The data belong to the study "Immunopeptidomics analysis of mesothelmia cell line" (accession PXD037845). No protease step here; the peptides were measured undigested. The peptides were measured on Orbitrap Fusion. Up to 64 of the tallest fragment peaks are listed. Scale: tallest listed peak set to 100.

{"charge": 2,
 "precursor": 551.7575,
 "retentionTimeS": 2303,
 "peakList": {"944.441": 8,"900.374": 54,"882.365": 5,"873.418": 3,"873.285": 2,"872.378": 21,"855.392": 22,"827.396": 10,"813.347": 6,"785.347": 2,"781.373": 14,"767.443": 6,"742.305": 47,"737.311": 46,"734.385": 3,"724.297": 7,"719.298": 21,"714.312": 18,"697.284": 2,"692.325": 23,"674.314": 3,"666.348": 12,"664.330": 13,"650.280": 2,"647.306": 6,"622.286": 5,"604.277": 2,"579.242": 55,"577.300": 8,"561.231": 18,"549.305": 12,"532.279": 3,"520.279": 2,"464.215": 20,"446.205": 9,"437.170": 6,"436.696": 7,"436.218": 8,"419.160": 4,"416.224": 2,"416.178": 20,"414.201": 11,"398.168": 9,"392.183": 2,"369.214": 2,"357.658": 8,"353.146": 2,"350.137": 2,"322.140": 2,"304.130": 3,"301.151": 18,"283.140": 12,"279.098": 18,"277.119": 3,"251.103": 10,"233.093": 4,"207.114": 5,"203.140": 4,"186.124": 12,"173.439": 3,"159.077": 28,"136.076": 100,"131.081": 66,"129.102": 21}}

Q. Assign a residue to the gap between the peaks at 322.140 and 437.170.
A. The residue matching the gap of 115.030 is aspartate (D), residue mass 115.027.

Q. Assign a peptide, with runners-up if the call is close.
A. SAYDGKDYIA
ID confidence: 0.99

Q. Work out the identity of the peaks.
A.
  136.08 Y immonium
  131.08 a2+
  900.37 b8+
  737.31 b7+
  159.08 b2+
  872.38 a8+
  719.30 b7-H2O+
  416.18 internal DGKD
  464.22 y8-NH3++
  279.10 internal YD
  301.15 internal DGK
  781.37 y7+
  186.12 internal GK
  666.35 y6+
  251.10 internal YD-CO
  944.44 y8+
  437.17 b4+
  882.37 b8-H2O+
  622.29 b6+
  203.14 y2+
  419.16 b4-H2O+
  304.13 b3-H2O+
  604.28 b6-H2O+
  520.28 internal KDYI
  322.14 b3+
  392.18 internal DYI
  350.14 internal AYD

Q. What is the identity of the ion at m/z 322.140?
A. Peak m/z 322.140 -> b3+: the first 3 residues (SAY), charge 1+.

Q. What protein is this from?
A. HLA class I histocompatibility antigen, C alpha chain (HLA-C, P10321), residues 140 to 149.